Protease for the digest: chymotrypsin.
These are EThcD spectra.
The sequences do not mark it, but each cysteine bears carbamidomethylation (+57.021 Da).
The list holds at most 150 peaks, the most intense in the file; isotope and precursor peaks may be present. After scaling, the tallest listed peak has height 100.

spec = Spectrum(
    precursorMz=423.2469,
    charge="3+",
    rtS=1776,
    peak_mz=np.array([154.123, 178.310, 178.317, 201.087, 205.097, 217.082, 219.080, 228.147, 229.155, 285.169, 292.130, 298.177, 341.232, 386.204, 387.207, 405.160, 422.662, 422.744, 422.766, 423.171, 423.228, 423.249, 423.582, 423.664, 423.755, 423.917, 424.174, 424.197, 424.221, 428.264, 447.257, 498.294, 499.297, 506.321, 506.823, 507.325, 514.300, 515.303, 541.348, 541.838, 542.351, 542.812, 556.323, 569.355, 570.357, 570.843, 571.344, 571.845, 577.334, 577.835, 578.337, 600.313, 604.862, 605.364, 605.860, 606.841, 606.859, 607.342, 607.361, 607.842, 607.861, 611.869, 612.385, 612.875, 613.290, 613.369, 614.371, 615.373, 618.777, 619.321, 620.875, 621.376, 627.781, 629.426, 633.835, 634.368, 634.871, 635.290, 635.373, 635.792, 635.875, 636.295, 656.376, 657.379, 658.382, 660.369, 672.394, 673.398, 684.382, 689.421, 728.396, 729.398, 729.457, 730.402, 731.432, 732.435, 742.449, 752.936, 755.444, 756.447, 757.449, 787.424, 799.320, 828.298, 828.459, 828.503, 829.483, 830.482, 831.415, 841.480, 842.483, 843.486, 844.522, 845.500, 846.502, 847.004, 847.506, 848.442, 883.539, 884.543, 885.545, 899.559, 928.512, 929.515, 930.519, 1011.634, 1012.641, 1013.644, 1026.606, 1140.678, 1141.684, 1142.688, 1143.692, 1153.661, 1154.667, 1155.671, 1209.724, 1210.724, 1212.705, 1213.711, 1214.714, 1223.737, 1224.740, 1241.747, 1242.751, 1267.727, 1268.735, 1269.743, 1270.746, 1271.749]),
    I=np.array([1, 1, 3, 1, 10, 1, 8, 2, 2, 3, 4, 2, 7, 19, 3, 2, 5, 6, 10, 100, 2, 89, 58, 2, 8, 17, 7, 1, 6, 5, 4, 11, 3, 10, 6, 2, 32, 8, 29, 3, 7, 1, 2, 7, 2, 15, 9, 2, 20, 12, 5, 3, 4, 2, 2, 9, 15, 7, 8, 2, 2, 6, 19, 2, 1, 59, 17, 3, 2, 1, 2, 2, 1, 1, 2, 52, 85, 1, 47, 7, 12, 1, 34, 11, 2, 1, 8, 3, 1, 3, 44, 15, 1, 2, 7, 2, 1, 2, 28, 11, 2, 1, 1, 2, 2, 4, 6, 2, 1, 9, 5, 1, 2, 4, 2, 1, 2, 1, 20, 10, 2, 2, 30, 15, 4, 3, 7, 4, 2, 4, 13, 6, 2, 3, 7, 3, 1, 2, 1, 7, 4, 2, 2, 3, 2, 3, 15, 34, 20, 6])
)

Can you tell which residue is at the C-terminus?
L/I, that is, leucine or isoleucine.

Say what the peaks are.
229.155: y2 +PL
672.394: y6
899.559: y8 +KV
341.232: z3 +KPL
428.264: z4 +S
541.348: z5 +L
656.376: z6 +D
755.444: z7 +V
883.539: z8 +K
1011.634: z9 +K
506.321: z9++
1140.678: z10 +E
570.843: z10++
386.204: c3 +(pyro)-QEK
514.300: c4 +K
728.396: c6 +VD
841.480: c7 +L
928.512: c8 +S
1153.661: c10 +KP
577.334: c10++
657.379: z6+H
756.447: z7+H
884.543: z8+H
1012.641: z9+H
1141.684: z10+H
423.249: precursor+++
634.368: precursor++
1267.727: precursor
387.207: c3 M+1
423.582: precursor+++ M+1
423.917: precursor+++ M+2
506.823: z9++ M+1
507.325: z9++ M+2
515.303: c4 M+1
542.351: z5 M+1
571.344: z10++ M+1
571.845: z10++ M+2
577.835: c10++ M+1
578.337: c10++ M+2
658.382: z6+H M+1
673.398: y6 M+1
729.398: c6 M+1
730.402: c6 M+2
757.449: z7+H M+1
842.483: c7 M+1
843.486: c7 M+2
885.545: z8+H M+1
929.515: c8 M+1
930.519: c8 M+2
1013.644: z9+H M+1
1142.688: z10+H M+1
1143.692: z10+H M+2

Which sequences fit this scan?
(pyro)-QEKKVDLSKPL
Match probability: 99%

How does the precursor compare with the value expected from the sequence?
That is an error of +0.4 ppm, since the calculated m/z is 423.2467.

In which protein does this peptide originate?
3-mercaptopyruvate sulfurtransferase (MPST, P25325), residues 234 to 244.

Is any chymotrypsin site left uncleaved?
1 missed: after L7.

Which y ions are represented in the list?
y2, y6 and y8.